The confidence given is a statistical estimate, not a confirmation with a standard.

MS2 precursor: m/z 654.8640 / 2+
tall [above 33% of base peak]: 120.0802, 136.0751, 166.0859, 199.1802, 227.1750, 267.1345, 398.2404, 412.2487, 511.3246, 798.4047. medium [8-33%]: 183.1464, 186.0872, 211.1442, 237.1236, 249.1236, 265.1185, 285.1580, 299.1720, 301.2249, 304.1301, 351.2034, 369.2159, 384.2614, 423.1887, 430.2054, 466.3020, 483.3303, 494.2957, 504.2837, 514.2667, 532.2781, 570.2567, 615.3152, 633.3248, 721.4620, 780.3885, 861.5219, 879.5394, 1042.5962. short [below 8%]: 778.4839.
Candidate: LIGQVPIGTYTF [secure, 99%]
Mods: none
Formula: C63H97N13O17
Calculated monoisotopic mass: 1307.7125 Da
Matched intensity: 84%
Neutral mass: 1307.713 Da
Order not shown by the fragments: G3-V5, P6-I7
Ions assigned:
120.0802 F immonium
136.0751 Y immonium
166.0859 y1
186.0872 internal GQ
199.1802 a2
211.1442 internal PI
227.1750 b2
237.1236 internal TY-28
249.1236 y2-18
265.1185 internal TY
267.1345 y2
285.1580 internal GQV
299.1720 internal IGQ
369.2159 internal PIGT
398.2404 internal IGQV
423.1887 internal GTYT
483.3303 a5
494.2957 b5-17
511.3246 b5
532.2781 internal PIGTY
570.2567 y5-18
633.3248 internal PIGTYT
721.4620 b7
778.4839 b8
780.3885 y7-18
798.4047 y7
861.5219 b9-18
879.5394 b9
1042.5962 b10

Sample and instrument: This sample is of Heligmosomoides polygyrus bakeri origin. Experimental condition: material: excretory-secretory products; time: L4 stage (6 days post infection). The proteins underwent trypsin digestion. Recorded on LTQ Orbitrap Elite.